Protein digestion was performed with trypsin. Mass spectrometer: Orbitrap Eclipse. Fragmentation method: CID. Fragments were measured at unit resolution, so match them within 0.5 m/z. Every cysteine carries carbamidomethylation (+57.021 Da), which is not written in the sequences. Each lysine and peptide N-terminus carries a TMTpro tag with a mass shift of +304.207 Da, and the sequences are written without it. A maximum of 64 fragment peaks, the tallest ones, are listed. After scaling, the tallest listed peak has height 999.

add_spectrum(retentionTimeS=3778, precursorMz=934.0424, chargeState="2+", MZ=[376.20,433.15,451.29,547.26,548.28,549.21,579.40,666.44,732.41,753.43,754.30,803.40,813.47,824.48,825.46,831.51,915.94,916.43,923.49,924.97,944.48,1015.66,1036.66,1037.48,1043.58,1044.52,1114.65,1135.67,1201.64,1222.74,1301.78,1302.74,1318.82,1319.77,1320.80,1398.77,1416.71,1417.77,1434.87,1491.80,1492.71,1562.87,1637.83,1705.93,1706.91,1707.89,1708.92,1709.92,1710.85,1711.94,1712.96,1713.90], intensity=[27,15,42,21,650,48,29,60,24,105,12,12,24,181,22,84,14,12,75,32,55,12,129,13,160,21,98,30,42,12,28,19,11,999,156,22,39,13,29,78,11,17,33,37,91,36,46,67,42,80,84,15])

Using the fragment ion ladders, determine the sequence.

With m/z 934.0424 and charge 2+, the precursor has a neutral mass of 1866.070 Da.

Here is the y series, read from the C-terminus and starting from water plus a proton (19.018):
y1 451.29: +432.27 = K(+304.21)
y2 579.40: +128.11 = Q
y3 666.44: +87.04 = S
y4 753.43: +86.99 = S
y5 824.48: +71.05 = A
y6 923.49: +99.01 = V
y7 1036.66: +113.17 = L/I
y8 1135.67: +99.01 = V
y9 1222.74: +87.07 = S
y10 1319.77: +97.03 = P
y11 1434.87: +115.10 = D
y12 1491.80: +56.93 = G
What remains between the final y ion and the whole peptide (MH+)? 375.28 = A with the terminal +304.21

b ions, from the N-terminus, starting at a proton (1.007):
b1 376.20: +375.19 = A with the terminal +304.21
b3 548.28: +172.08 = possibly A + T, or D + G (order not shown)
b5 732.41: +184.13 = possibly A + L/I, or P + S (order not shown)
b6 831.51: +99.10 = V
b7 944.48: +112.97 = L/I
b8 1043.58: +99.10 = V
b9 1114.65: +71.07 = A
b10 1201.64: +86.99 = S
b12 1416.71: +215.07 = possibly N + T, or Q + S (order not shown)
MH+ minus water minus the last b ion: 432.36 = K(+304.21)

The peptide assignment is AGDPSVLVASSQK, for which the calculated mass is 1866.071 Da. The steps do not tell L from I, so the letters chosen there are not shown by the ladders.

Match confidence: very high, 99%
Ions assigned: b1 = 376.20 | y1 = 451.29 | b3 = 548.28 | b3 M+1 = 549.21 | y2 = 579.40 | y3 = 666.44 | b5 = 732.41 | y4 = 753.43 | y4 M+1 = 754.30 | b6-H2O = 813.47 | y5 = 824.48 | y5 M+1 = 825.46 | b6 = 831.51 | y6 = 923.49 | precursor-H2O 2+ = 924.97 | b7 = 944.48 | y7 = 1036.66 | y7 M+1 = 1037.48 | b8 = 1043.58 | b8 M+1 = 1044.52 | b9 = 1114.65 | y8 = 1135.67 | b10 = 1201.64 | y9 = 1222.74 | y10-H2O = 1301.78 | y10 = 1319.77 | y10 M+1 = 1320.80 | b12-H2O = 1398.77 | b12 = 1416.71 | y11 = 1434.87 | y12 = 1491.80 | y12 M+1 = 1492.71